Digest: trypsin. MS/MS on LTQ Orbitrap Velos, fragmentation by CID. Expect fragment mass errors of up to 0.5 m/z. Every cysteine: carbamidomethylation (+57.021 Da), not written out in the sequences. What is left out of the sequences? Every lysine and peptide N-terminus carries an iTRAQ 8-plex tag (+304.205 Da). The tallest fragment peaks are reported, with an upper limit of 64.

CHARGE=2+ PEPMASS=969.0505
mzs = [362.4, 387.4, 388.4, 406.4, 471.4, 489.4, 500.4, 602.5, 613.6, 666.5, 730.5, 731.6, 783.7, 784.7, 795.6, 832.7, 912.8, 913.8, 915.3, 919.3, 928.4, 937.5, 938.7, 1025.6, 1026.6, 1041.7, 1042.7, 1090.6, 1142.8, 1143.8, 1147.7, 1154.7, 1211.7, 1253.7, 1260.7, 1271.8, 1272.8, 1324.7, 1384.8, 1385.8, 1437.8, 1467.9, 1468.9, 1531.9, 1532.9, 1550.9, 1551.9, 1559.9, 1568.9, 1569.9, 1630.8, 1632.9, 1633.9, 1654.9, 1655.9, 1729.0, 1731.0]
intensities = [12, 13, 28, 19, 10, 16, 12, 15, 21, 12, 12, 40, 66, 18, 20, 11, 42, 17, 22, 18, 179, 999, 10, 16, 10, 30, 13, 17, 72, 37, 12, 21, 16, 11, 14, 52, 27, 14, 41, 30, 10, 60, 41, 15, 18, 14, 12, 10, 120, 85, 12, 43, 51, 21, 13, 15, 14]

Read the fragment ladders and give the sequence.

The 2+ precursor at m/z 969.0505 corresponds to a neutral mass of 1936.086 Da.

y ladder, read from the C-terminal end, beginning with water plus a proton (19.018):
y? 387.4: +368.4 = a gap, left open
y? 500.4: +113.0 = L/I
y? 613.6: +113.2 = L/I
y? 783.7: +170.1 = a mass that would fit A + V, or G + L/I
y? 912.8: +129.1 = E
y? 1041.7: +128.9 = E
y? 1142.8: +101.1 = T
y? 1271.8: +129.0 = E
y? 1384.8: +113.0 = L/I
Taking the last y ion from MH+ leaves 552.3 = a mass that would fit F + T, or M(+15.99) + T, after taking off the terminal +304.21

Reading the b ions from the N-terminus, with a proton (1.007) as the start:
b? 1154.7: +1153.7 = a gap, left open
b? 1211.7: +57.0 = G
b? 1324.7: +113.0 = L/I
b? 1437.8: +113.1 = L/I

Putting the steps together: [gap 552.3]LETEEGLLL[gap 368.4]. This is not a full sequence. Mass does not tell L from I, so L stands for either.

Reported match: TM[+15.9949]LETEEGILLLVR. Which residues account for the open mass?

Gap 552.3 -> [+304.2054]-TM[+15.9949] (552.288)
Gap 368.4 -> LVR (368.254)
The peptide's calculated mass is 1936.086 Da.

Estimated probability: 0.99
Fragment annotation:
- 1142.8: y10
- 783.7: y7
- 1271.8: y11
- 912.8: y8
- 1384.8: y12
- 1143.8: y10 13C
- 1385.8: y12 13C
- 1041.7: y9
- 1272.8: y11 13C
- 1154.7: b7
- 613.6: y5
- 784.7: y7 13C
- 913.8: y8 13C
- 1211.7: b8
- 1324.7: b9
- 387.4: y3
- 1042.7: y9 13C
- 500.4: y4
- 1437.8: b10